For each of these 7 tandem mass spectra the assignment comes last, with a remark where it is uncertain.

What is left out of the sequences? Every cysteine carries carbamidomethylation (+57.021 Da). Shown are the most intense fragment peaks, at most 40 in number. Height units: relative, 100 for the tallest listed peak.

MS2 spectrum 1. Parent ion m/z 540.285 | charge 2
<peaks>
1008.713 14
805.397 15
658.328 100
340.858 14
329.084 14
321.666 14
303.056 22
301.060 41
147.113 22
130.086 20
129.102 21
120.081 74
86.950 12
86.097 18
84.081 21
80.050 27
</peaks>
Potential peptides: {"RAPFADFQK": "90%"}
Formula: C50H74N14O13
Peaks accounted for:
<peaks>
1008.713 14 <none>
805.397 15 <b7>
658.328 100 <b6>
340.858 14 <none>
329.084 14 <none>
321.666 14 <none>
303.056 22 <none>
301.060 41 <none>
147.113 22 <y1>
130.086 20 <y1-NH3>
129.102 21 <y1-H2O>
120.081 74 <Imm-F>
86.950 12 <none>
86.097 18 <none>
84.081 21 <Imm-K-NH3>
80.050 27 <none>
</peaks>

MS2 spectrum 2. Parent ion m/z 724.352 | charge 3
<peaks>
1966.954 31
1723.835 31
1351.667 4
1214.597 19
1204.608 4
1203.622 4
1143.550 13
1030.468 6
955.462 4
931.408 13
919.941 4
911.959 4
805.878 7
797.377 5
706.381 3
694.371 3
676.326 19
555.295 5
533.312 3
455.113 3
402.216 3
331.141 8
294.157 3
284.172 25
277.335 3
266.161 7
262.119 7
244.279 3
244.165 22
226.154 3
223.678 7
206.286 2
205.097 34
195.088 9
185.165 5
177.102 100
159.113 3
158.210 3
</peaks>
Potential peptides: {"GFGSVLMQHALVTCDRDHK": "99%"}
Formula: C92H147N29O28S2
Peaks accounted for:
<peaks>
1966.954 31 <y17>
1723.835 31 <y14>
1351.667 4 <y11>
1214.597 19 <y10>
1204.608 4 <none>
1203.622 4 <none>
1143.550 13 <y9>
1030.468 6 <y8>
955.462 4 <y16^2>
931.408 13 <y7>
919.941 4 <none>
911.959 4 <y15^2>
805.878 7 <y13^2>
797.377 5 <y13-NH3^2>
706.381 3 <none>
694.371 3 <none>
676.326 19 <y11^2>
555.295 5 <y4>
533.312 3 <none>
455.113 3 <none>
402.216 3 <none>
331.141 8 <b4-H2O>
294.157 3 <none>
284.172 25 <y2>
277.335 3 <none>
266.161 7 <y2-H2O>
262.119 7 <b3>
244.279 3 <none>
244.165 22 <none>
226.154 3 <none>
223.678 7 <none>
206.286 2 <none>
205.097 34 <b2>
195.088 9 <none>
185.165 5 <none>
177.102 100 <a2>
159.113 3 <none>
158.210 3 <none>
</peaks>

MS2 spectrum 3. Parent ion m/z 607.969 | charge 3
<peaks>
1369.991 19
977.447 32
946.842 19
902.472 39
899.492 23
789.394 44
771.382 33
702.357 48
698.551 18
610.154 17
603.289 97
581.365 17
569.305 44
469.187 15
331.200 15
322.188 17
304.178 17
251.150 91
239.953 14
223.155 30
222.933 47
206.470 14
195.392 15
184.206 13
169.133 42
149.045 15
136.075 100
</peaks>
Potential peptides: {"ARPDYVSMGYITHSPK": "90%"}
Formula: C81H124N22O24S
Peaks accounted for:
<peaks>
1369.991 19 <none>
977.447 32 <b9>
946.842 19 <none>
902.472 39 <y8>
899.492 23 <none>
789.394 44 <b7>
771.382 33 <b7-H2O>
702.357 48 <b6>
698.551 18 <none>
610.154 17 <none>
603.289 97 <b5>
581.365 17 <none>
569.305 44 <y5>
469.187 15 <none>
331.200 15 <y3>
322.188 17 <none>
304.178 17 <none>
251.150 91 <none>
239.953 14 <none>
223.155 30 <none>
222.933 47 <none>
206.470 14 <none>
195.392 15 <none>
184.206 13 <none>
169.133 42 <none>
149.045 15 <none>
136.075 100 <Imm-Y>
</peaks>

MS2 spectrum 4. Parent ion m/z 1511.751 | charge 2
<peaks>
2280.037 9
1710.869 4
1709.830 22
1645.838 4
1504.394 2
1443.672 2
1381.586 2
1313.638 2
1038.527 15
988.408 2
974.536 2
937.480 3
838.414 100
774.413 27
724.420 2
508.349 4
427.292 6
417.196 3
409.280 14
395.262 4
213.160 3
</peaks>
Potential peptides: {"VILTVTDPSADSNPGSTDTITVPAFQM(ox)TK": "60%", "something unlisted": "40%"}
Peaks accounted for:
<peaks>
2280.037 9 <none>
1710.869 4 <none>
1709.830 22 <y16>
1645.838 4 <y16-CH4SO>
1504.394 2 <none>
1443.672 2 <none>
1381.586 2 <none>
1313.638 2 <none>
1038.527 15 <y9>
988.408 2 <none>
974.536 2 <y9-CH4SO>
937.480 3 <y8>
838.414 100 <y7>
774.413 27 <y7-CH4SO>
724.420 2 <b7-H2O>
508.349 4 <b5-H2O>
427.292 6 <b4>
417.196 3 <int TVTD>
409.280 14 <b4-H2O>
395.262 4 <none>
213.160 3 <b2>
</peaks>

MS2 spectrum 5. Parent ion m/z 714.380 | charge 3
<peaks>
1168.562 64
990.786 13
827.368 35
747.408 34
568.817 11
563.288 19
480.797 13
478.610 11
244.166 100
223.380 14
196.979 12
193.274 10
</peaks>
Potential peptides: {"RYTYENILDIIAIGFDPK": "90%"}
Formula: C100H153N23O29
Peaks accounted for:
<peaks>
1168.562 64 <b9>
990.786 13 <none>
827.368 35 <b6>
747.408 34 <y7>
568.817 11 <none>
563.288 19 <y5>
480.797 13 <none>
478.610 11 <none>
244.166 100 <y2>
223.380 14 <none>
196.979 12 <none>
193.274 10 <none>
</peaks>

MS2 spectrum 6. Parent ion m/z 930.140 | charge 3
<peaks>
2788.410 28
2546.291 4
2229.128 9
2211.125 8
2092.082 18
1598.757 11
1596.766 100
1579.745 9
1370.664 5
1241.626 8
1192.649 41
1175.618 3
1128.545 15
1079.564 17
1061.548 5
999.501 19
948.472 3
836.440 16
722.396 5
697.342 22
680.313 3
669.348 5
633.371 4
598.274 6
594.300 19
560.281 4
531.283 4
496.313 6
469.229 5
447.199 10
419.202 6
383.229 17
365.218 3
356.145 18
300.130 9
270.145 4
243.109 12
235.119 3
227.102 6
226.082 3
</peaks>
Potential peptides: {"NQGFIHPATLIPEELEYNKGYQAR": "99%"}
Formula: C126H190N34O38
Peaks accounted for:
<peaks>
2788.410 28 <prec>
2546.291 4 <y22>
2229.128 9 <y19>
2211.125 8 <y19-H2O>
2092.082 18 <y18>
1598.757 11 <none>
1596.766 100 <y13>
1579.745 9 <y13-NH3>
1370.664 5 <y11>
1241.626 8 <y10>
1192.649 41 <b11>
1175.618 3 <b11-NH3>
1128.545 15 <y9>
1079.564 17 <b10>
1061.548 5 <b10-H2O>
999.501 19 <y8>
948.472 3 <b9-H2O>
836.440 16 <y7>
722.396 5 <y6>
697.342 22 <b6>
680.313 3 <b6-NH3>
669.348 5 <a6>
633.371 4 <none>
598.274 6 <int PEELE>
594.300 19 <y5>
560.281 4 <b5>
531.283 4 <b10-H2O^2>
496.313 6 <int PATLI>
469.229 5 <int IPEE>
447.199 10 <b4>
419.202 6 <a4>
383.229 17 <int PATL>
365.218 3 <none>
356.145 18 <int PEE>
300.130 9 <b3>
270.145 4 <int PAT>
243.109 12 <b2>
235.119 3 <int HP>
227.102 6 <int PE>
226.082 3 <b2-NH3>
</peaks>

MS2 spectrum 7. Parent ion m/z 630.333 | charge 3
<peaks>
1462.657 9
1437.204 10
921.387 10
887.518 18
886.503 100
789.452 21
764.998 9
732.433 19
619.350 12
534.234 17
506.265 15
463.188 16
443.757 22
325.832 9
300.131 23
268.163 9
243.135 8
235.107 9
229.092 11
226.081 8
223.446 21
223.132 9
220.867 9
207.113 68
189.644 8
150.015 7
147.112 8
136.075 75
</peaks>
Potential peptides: {"AYNNALLENPGLLDMIK": "99%"}
Formula: C84H137N21O26S
Peaks accounted for:
<peaks>
1462.657 9 <none>
1437.204 10 <none>
921.387 10 <none>
887.518 18 <none>
886.503 100 <y8>
789.452 21 <y7>
764.998 9 <none>
732.433 19 <y6>
619.350 12 <y5>
534.234 17 <b5>
506.265 15 <y4>
463.188 16 <b4>
443.757 22 <y8^2>
325.832 9 <none>
300.131 23 <int NNA>
268.163 9 <int PGL>
243.135 8 <int LE>
235.107 9 <b2>
229.092 11 <int NN>
226.081 8 <none>
223.446 21 <none>
223.132 9 <none>
220.867 9 <none>
207.113 68 <a2>
189.644 8 <none>
150.015 7 <none>
147.112 8 <y1>
136.075 75 <Imm-Y>
</peaks>

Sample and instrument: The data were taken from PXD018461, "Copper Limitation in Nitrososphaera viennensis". The sample was taken from Nitrososphaera viennensis EN76. Digestion was done with trypsin. Acquired on Q Exactive Plus. Fragment m/z values are singly charged equivalents where a charge could be assigned, and as recorded otherwise.